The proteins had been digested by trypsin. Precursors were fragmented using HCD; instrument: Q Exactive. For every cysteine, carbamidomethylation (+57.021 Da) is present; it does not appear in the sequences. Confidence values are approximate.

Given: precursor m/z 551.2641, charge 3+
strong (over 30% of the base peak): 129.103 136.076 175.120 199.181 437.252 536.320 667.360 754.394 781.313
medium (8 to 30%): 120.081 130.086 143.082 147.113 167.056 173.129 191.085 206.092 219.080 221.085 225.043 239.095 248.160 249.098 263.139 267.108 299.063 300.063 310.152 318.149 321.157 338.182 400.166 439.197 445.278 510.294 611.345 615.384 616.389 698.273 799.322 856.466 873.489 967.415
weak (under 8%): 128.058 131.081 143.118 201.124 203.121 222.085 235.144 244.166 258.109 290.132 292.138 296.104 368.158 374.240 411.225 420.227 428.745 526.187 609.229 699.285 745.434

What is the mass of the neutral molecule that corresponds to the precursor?
1650.770 Da. Working: subtract the proton mass 1.00728 from the m/z, then multiply by 3.

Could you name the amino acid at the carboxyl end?
Arginine (R)

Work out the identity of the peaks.
175.12: y1 +R
338.18: y2 +Y
437.25: y3 +V
536.32: y4 +V
667.36: y5 +M
754.39: y6 +S
310.15: b3 +ATH
439.20: b4 +E
698.27: b7 +SGD
799.32: b8 +T
400.17: b8²⁺
321.16: y2-NH3
420.23: y3-NH3
292.14: b3-H2O
781.31: b8-H2O
967.42: b10-H2O
173.13: TV-CO internal
191.09: SM-CO internal
201.12: TV internal
219.08: SM internal
235.14: VY-CO internal
249.10: HE-H2O internal
263.14: VY internal
267.11: HE internal
318.15: VSM internal
368.16: THE internal
136.08: imm. Y

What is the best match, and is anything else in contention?
1. ATHESGDTVSMVVYR, probability 0.99

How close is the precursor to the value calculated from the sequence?
theoretical_mz=551.2630; error=+2.0 ppm.

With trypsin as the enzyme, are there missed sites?
No.